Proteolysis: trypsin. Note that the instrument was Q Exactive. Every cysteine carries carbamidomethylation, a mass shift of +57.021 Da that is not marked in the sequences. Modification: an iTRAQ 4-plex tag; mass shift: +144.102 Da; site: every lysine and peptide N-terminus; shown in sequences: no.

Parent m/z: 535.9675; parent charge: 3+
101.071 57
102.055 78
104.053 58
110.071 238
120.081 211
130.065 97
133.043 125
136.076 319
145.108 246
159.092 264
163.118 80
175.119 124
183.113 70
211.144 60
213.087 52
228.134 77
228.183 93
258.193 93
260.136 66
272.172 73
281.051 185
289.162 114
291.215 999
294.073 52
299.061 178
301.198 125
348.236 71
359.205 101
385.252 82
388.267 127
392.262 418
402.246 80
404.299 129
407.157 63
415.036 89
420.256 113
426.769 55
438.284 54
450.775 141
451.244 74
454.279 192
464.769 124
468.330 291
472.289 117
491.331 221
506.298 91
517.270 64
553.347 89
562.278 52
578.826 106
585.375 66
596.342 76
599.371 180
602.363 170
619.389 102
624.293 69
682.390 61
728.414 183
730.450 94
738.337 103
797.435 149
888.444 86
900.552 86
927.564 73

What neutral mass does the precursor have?
In daltons, 1604.881, from (m/z − 1.00728) × 3.

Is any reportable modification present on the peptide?
No, nothing to report.

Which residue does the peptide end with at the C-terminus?
Lysine (K)

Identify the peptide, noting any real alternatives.
LPLMECVQVTK
Estimated probability: 99%

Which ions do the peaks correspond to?
291.215 is y1, 392.262 is y2, 468.330 is b3, 145.108 is whole tag, 491.331 is y3, 728.414 is b5, 599.371 is b4, 602.363 is y4-NH3, 133.043 is imm(C(cam)), 619.389 is y4, 258.193 is b1, 888.444 is b6, 102.055 is imm(E), 104.053 is imm(M), 101.071 is imm(Q)

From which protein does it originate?
ATP-dependent 6-phosphofructokinase, liver type (Pfkl, P12382), residues 346 to 356 (shared; other genes: 1).

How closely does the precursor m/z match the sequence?
The calculated m/z is 535.9697, so the error is -4.2 ppm.

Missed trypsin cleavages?
It has none.

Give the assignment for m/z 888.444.
m/z 888.444, ion b6, the first 6 residues (LPLMEC), charge 1+.